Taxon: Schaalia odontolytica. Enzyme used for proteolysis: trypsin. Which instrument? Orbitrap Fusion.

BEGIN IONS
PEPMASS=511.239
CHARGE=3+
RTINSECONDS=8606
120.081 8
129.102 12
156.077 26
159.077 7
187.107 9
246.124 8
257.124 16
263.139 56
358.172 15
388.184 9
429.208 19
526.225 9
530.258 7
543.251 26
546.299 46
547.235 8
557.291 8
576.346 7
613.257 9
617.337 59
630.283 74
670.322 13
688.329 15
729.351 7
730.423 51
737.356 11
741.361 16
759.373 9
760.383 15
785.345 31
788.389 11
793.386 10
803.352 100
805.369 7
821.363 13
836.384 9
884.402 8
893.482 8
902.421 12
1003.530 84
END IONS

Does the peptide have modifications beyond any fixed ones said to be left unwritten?
No, none.

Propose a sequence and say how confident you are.
SKGEAGTGDVSNATTH - very strong

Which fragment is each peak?
156.077: y1+
159.077: int GT
187.107: int VS
257.124: y2+
358.172: y3+
388.184: int NATT
429.208: y4+
526.225: y5-NH3+
530.258: b6+
543.251: y5+
613.257: y6-NH3+
630.283: y6+
670.322: b8-H2O+
688.329: b8+
729.351: y7+
785.345: b9-H2O+
803.352: b9+
884.402: b10-H2O+
902.421: b10+